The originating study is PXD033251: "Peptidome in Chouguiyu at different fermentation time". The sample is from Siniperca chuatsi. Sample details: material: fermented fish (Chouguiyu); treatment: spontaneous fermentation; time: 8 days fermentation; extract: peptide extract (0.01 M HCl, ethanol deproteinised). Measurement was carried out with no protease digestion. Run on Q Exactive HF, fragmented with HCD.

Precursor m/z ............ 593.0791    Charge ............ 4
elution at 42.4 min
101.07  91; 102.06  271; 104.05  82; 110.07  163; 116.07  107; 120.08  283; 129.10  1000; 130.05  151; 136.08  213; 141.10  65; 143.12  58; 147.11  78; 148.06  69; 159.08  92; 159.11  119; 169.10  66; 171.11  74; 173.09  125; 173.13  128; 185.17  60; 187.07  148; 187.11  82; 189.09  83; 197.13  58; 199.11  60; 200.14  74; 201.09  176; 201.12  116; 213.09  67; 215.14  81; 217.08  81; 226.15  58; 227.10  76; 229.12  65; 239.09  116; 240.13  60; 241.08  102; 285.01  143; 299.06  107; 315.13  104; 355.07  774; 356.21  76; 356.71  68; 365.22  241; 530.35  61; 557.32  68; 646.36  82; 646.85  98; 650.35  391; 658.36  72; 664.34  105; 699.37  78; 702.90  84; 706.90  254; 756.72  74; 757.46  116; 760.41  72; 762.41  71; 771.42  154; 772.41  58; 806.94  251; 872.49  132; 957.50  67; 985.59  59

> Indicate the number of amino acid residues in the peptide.
21 amino acid residues.

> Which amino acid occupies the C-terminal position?
Lysine, K.

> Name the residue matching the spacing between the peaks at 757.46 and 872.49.
Peak-to-peak difference 115.03; matches aspartate (D), residue mass 115.03.

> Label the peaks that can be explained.
y1 +K 147.11 | y4 +QRV 530.35 | y6 +NL 757.46 | y7 +D 872.49 | y8 +I 985.59 | y9^2 +Q 557.32 | y11^2 +GE 650.35 | y12^2 +L 706.90 | y13^2 +E 771.42 | y14^2 +A 806.94 | b2^2 +KK 129.10 | b6 658.36 | b9 +VAE 957.50 | y13-H2O^2 762.41 | internal-QAD 315.13 | Imm-Q 101.07 | Imm-E 102.06

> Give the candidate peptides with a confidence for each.
KKQADSVAELGEQIDNLQRVK
Reliability: near certain, 99%

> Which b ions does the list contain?
b2, b6 and b9.